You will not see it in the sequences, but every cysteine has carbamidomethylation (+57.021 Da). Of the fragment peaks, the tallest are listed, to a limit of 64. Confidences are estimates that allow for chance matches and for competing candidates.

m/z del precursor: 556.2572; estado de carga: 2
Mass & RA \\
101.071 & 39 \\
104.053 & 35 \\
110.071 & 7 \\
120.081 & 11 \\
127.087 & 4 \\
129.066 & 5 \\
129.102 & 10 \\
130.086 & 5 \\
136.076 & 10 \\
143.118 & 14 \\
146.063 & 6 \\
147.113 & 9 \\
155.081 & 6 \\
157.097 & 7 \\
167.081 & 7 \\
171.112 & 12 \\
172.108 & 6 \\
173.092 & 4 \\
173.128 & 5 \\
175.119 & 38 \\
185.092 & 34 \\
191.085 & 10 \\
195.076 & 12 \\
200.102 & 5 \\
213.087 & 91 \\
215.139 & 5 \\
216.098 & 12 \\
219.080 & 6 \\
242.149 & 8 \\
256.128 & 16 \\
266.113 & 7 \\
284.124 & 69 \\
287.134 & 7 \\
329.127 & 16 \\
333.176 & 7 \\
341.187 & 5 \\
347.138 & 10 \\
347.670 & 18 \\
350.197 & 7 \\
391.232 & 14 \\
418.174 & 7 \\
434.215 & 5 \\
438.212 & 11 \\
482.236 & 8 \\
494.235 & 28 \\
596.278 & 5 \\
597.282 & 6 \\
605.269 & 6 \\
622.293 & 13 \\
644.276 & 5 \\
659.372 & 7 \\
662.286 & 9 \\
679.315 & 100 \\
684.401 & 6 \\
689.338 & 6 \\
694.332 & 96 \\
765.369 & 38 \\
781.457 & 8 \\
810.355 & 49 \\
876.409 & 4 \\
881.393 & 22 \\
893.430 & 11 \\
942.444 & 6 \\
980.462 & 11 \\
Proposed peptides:
1. MSQAPYCVR - 99%
Calculated monoisotopic mass: 1110.4950 Da | Share of listed intensity explained: 34% | Cleavages seen: 7 of 8 | Measured neutral mass: 1110.500 Da
Fragment ions: 101.07 = immonium Q, 104.05 = immonium M, 136.08 = immonium Y, 175.12 = y1, 191.09 = a2, 219.08 = b2, 287.13 = SQA internal, 329.13 = b3-H2O, 347.14 = b3, 347.67 = y5++, 418.17 = b4, 434.22 = y3, 597.28 = y4, 694.33 = y5, 765.37 = y6, 876.41 = y7-NH3, 893.43 = y7, 980.46 = y8

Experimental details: The biological source of the sample is Homo sapiens. Sample details: material: colorectal tissue, microdissected cells (FFPE); clinical group: normal mucosa. These are HCD spectra.